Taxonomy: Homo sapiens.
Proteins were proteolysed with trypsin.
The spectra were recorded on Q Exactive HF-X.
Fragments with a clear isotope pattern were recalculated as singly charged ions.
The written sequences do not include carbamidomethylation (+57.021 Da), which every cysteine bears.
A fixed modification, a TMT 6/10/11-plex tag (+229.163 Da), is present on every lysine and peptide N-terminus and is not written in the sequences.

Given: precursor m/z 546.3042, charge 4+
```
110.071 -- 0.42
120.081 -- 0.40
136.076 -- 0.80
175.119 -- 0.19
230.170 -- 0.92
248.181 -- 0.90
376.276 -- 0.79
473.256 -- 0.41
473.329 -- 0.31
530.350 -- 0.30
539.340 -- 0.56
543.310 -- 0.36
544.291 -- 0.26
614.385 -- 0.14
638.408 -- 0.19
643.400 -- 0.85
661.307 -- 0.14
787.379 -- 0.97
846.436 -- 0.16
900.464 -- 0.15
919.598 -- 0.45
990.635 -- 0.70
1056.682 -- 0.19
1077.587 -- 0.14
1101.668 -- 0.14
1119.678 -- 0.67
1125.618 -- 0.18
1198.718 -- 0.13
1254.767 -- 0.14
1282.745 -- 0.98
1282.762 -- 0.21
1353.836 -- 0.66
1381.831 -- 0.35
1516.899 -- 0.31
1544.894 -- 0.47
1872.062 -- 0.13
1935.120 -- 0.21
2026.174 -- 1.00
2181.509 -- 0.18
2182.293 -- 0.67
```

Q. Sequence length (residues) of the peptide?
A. Length: 13 residues.

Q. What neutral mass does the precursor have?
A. (m/z − 1.00728) × 4 = 2181.188 Da.

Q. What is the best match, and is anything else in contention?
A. QDAQDLYEAGEKK
Match confidence: confident
Also possible: nothing close

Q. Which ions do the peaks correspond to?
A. 136.076 Y immonium, 230.170 tag ion, 376.276 y1, 473.256 b2, 544.291 b3, 787.379 b5, 900.464 b6, 919.598 y4, 990.635 y5, 1101.668 y6-18, 1119.678 y6, 1282.745 y7

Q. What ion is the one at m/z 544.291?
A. Peak at m/z 544.291, assigned b3: the first 3 residues (QDA), charge 1+.